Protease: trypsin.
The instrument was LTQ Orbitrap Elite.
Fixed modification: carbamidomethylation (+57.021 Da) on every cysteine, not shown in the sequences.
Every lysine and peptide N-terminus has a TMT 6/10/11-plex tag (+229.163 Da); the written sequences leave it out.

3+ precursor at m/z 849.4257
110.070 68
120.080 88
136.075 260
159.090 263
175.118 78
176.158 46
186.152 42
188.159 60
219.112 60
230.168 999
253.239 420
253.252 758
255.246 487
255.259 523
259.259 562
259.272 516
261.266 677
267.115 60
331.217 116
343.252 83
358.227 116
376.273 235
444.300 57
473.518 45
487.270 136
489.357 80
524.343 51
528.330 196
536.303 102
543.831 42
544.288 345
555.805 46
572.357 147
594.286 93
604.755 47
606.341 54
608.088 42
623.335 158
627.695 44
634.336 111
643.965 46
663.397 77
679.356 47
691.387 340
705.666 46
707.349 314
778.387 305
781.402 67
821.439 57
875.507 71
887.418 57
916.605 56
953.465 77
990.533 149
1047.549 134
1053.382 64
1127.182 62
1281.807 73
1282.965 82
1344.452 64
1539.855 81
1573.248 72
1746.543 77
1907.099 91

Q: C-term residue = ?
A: Residue: lysine (K).

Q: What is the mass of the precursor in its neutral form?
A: In daltons, 2545.255, from (m/z − 1.00728) × 3.

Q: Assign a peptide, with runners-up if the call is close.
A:
1. IANYLADGWTTSAGCLSCK [99%]

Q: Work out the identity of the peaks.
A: {"immonium Y": 136.08, "immonium W": 159.09, "tag ion": 230.17, "b1": 343.25, "y1": 376.27, "b3": 528.33, "y2": 536.30, "y3": 623.34, "a4": 663.40, "b4": 691.39, "b6": 875.51, "y6": 953.47, "b7": 990.53, "b8": 1047.55}

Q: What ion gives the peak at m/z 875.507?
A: The ion b6 gives the peak at m/z 875.507; it corresponds to the first 6 residues (IANYLA), charge 1+.

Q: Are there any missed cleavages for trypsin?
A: No.

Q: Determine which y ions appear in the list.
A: y1, y2, y3 and y6.